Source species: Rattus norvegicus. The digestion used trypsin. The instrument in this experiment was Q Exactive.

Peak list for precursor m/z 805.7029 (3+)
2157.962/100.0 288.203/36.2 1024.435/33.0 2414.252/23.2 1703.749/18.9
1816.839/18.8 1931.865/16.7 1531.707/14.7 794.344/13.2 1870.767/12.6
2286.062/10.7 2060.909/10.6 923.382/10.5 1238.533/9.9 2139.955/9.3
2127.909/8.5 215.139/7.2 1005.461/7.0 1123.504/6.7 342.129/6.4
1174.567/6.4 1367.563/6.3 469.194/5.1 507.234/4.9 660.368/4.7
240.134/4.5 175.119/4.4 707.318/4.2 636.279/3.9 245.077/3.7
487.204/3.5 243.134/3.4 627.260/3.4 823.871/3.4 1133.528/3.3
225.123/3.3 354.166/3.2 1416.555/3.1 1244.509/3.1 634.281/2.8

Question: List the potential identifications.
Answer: [Acetyl]-SKPEDLGDANGDADRGDLSGDLR (confidence 99%)

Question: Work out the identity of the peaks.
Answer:
- y1, 175.119
- b2-H2O, 240.134
- int. ED, 245.077
- y2, 288.203
- int. PED, 342.129
- int. PEDLGD, 627.260
- y6, 660.368
- y16(2+), 823.871
- y15, 1531.707
- y17, 1703.749
- y18, 1816.839
- y19, 1931.865
- y20, 2060.909
- b21, 2127.909
- y21-H2O, 2139.955
- y21, 2157.962
- y22, 2286.062
Further peaks fit a co-eluting peptide: ELEDVTESAESMNR, charge 2, m/z 805.35; its peaks: b2 243.134, b4 487.204, y4 507.234, y5 636.279, y6 707.318, y7 794.344, y8 923.382, y9 1024.435, y10 1123.504, y11 1238.533